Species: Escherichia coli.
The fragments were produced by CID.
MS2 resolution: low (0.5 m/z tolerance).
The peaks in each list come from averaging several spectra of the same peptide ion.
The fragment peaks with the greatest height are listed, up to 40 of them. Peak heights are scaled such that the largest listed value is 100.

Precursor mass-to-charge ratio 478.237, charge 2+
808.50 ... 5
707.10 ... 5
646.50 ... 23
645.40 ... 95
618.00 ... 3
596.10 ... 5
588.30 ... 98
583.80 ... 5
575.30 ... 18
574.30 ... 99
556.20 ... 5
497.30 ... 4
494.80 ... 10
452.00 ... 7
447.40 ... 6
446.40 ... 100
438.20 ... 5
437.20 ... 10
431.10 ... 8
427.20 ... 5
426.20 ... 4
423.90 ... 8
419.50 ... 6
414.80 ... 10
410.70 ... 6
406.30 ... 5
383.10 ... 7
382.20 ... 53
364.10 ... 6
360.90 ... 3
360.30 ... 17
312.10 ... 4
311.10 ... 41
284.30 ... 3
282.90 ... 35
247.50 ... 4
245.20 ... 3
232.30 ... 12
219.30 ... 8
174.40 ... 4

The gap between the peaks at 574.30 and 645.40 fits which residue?
The separation is 71.10, consistent with alanine (A) at residue mass 71.04.

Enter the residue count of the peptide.
It contains 8 residues.

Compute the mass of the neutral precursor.
From (m/z − 1.00728) × 2 we get 954.459 Da.

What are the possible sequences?
M[Oxidation]YALTQGR (confident, 99%)

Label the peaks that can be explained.
y2 at 232.30, y3 at 360.30, y5 at 574.30, y6 at 645.40, y7 at 808.50, b2 at 311.10, b3 at 382.20, b3-H2O at 364.10, b3 iso1 at 383.10, y5 iso1 at 575.30, y6 iso1 at 646.50